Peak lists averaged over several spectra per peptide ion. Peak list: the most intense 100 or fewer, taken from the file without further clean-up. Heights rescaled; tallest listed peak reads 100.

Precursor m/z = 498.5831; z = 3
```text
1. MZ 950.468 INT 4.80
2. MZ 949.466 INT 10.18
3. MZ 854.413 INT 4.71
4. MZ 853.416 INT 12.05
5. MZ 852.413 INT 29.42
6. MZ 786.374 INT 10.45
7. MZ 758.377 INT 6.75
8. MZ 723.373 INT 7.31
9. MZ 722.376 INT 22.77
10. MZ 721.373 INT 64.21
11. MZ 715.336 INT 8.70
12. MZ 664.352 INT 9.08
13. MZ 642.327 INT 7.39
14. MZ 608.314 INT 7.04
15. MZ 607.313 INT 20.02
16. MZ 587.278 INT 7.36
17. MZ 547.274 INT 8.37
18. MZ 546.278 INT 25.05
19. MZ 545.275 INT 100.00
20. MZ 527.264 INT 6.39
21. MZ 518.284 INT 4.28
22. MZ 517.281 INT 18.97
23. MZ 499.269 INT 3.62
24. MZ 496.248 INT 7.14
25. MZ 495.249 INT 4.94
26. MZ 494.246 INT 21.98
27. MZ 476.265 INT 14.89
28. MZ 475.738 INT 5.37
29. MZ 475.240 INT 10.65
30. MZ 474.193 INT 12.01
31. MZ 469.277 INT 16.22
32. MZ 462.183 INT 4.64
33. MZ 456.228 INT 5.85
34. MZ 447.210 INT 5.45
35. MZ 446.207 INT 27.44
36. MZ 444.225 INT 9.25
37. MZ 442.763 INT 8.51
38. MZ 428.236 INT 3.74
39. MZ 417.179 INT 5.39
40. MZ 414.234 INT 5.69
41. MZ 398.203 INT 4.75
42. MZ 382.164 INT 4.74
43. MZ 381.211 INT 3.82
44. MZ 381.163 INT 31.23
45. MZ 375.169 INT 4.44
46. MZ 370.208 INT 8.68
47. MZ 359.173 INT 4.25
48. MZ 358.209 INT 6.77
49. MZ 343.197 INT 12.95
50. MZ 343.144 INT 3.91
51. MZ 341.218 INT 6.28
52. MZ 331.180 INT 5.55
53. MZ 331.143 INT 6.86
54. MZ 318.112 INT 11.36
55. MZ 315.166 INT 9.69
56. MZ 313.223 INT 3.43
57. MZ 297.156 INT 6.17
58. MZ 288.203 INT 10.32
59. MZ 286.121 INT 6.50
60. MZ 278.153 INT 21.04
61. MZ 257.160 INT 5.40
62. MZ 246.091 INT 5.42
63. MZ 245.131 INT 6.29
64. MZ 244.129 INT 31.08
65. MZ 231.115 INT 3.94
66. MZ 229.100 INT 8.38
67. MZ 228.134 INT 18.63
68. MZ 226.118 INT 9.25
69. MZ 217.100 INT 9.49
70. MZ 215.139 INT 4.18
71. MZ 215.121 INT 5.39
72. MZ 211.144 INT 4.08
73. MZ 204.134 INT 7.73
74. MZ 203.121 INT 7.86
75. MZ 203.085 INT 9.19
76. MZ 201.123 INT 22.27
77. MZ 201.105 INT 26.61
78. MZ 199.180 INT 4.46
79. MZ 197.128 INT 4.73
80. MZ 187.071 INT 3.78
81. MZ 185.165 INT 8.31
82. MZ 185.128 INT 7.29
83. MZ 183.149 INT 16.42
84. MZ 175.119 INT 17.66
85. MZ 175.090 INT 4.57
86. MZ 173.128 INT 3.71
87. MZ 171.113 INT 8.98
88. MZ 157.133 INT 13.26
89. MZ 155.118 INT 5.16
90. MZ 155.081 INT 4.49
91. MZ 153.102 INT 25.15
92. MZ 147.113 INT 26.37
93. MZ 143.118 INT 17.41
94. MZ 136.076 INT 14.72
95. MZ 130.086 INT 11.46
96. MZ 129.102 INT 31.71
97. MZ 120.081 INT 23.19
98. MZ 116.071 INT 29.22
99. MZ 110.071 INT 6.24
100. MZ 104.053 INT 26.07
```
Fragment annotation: 104.053 imm M, 129.102 y1-H2O, 130.086 y1-NH3, 143.118 int GL-CO, 147.113 y1, 171.113 int GL, 175.090 int AM-CO, 187.071 int DA, 197.128 int VP, 201.105 int PM-CO, 203.085 int AM, 203.121 int MV-CO, 217.100 int LC, 226.118 b2-H2O, 228.134 int GGL, 229.100 int PM, 231.115 int MV, 244.129 b2, 245.131 b2 iso1, 246.091 int MGG, 278.153 y2, 286.121 int PMG, 297.156 b3-H2O, 315.166 b3, 318.112 int DAM, 341.218 int GGLL, 343.144 int PMGG, 359.173 int MGGL, 381.163 y3, 382.164 y3 iso1, 417.179 int DAMV, 446.207 b4, 447.210 b4 iso1, 456.228 int PMGGL, 475.240 y9²⁺, 475.738 y9²⁺ iso1, 494.246 y4, 495.249 y4 iso1, 517.281 a5, 518.284 a5 iso1, 527.264 b5-H2O, 545.275 b5, 546.278 b5 iso1, 547.274 b5 iso2, 642.327 b6, 664.352 y6, 721.373 y7, 722.376 y7 iso1, 723.373 y7 iso2, 852.413 y8, 853.416 y8 iso1, 854.413 y8 iso2, 949.466 y9, 950.468 y9 iso1
Proposed peptides: {"KDAMVPMGGLLCMK": "99%"}
Theoretical neutral mass: 1492.7274 Da | Share of listed intensity explained: 64% | Bonds covered: 11 of 13 | Source protein: Tryptophanase (tnaA, P0A853) | Residues: 270-283 | Order taken from the database: K1-D2, G9-L10

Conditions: The sample was sourced from Escherichia coli. Fragmentation: HCD.